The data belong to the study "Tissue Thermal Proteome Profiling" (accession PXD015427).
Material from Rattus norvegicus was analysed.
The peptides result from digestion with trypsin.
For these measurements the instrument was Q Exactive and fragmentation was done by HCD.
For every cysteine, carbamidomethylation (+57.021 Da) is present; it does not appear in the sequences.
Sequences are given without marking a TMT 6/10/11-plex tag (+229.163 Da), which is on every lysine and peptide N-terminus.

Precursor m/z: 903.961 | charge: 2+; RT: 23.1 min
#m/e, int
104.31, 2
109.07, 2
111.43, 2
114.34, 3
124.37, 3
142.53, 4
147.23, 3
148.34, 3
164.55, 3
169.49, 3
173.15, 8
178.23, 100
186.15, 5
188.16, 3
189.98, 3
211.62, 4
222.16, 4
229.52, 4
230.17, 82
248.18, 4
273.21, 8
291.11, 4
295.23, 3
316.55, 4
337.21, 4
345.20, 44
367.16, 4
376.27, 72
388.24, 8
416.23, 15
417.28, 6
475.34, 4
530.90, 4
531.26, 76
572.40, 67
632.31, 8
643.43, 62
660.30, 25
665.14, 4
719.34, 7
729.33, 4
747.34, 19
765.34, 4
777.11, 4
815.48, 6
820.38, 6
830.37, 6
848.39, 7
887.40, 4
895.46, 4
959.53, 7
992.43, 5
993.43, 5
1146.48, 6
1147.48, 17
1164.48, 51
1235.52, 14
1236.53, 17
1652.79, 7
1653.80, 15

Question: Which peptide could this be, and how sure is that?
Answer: DADESTGSGDAPVK
Posterior probability: 99%
Other contenders: none

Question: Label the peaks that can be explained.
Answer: whole tag 230.17, b1 345.20, y1 376.27, a2 388.24, b2 416.23, y2 475.34, b3 531.26, y3 572.40, a4 632.31, y4 643.43, b4 660.30, a5 719.34, b5-18 729.33, b5 747.34, y6 815.48, a6 820.38, b6-18 830.37, b6 848.39, b7-18 887.40, y8 959.53, b8 992.43, b8 13C 993.43, b10-18 1146.48, b10 1164.48, b11 1235.52, b11 13C 1236.53

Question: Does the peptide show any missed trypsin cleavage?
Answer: No site was missed.

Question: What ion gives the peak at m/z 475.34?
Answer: m/z 475.34 represents y2, namely the last 2 residues (VK), charge 1+.